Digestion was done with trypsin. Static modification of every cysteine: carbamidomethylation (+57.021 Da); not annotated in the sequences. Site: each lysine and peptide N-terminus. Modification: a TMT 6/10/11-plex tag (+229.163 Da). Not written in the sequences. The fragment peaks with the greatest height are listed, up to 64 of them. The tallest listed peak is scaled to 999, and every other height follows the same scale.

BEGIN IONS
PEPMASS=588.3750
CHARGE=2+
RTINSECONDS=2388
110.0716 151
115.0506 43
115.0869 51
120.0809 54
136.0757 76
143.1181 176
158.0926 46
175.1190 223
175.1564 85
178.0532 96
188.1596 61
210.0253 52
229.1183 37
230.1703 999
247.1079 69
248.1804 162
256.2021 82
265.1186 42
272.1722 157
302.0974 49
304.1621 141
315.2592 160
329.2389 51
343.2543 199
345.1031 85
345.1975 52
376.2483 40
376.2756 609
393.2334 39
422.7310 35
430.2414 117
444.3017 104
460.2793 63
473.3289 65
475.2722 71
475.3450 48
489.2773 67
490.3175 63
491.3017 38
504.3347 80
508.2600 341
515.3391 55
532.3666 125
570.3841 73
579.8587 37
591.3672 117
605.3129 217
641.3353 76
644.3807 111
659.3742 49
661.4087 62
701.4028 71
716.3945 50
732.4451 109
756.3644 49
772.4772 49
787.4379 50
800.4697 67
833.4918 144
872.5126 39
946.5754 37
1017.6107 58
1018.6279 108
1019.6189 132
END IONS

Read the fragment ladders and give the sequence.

The precursor has m/z 588.3750 and charge 2+, which gives a neutral mass of 1174.735 Da.

y ladder, read from the C-terminal end, beginning with water plus a proton (19.018):
y1 376.2756: +357.2578 = K(+229.16)
y2 475.3450: +99.0694 = V
y3 532.3666: +57.0216 = G
y4 661.4087: +129.0421 = E
y5 732.4451: +71.0364 = A
y6 833.4918: +101.0467 = T
The gap from the last y ion to the whole peptide (MH+) is 342.25, which corresponds to L/I with the terminal +229.16

b ladder (N-terminus first), start = proton (1.007):
b1 343.2543: +342.2470 = L/I with the terminal +229.16
b2 444.3017: +101.0474 = T
b3 515.3391: +71.0374 = A
b4 644.3807: +129.0416 = E
b5 701.4028: +57.0221 = G
b6 800.4697: +99.0669 = V
Remainder from the last b ion to MH+ minus water: 357.26 = K(+229.16)

For the matched peptide, LTAEGVK, the calculated mass is 1174.733 Da. The ladders do not distinguish L from I.

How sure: 99%
Labelled peaks: whole tag 230.1703, a1 315.2592, b1 343.2543, y1 376.2756, b2 444.3017, y2 475.3450, b3 515.3391, y3 532.3666, precursor-17^2 579.8587, b4 644.3807, y4 661.4087, b5 701.4028, y5 732.4451, a6 772.4772, b6 800.4697, y6 833.4918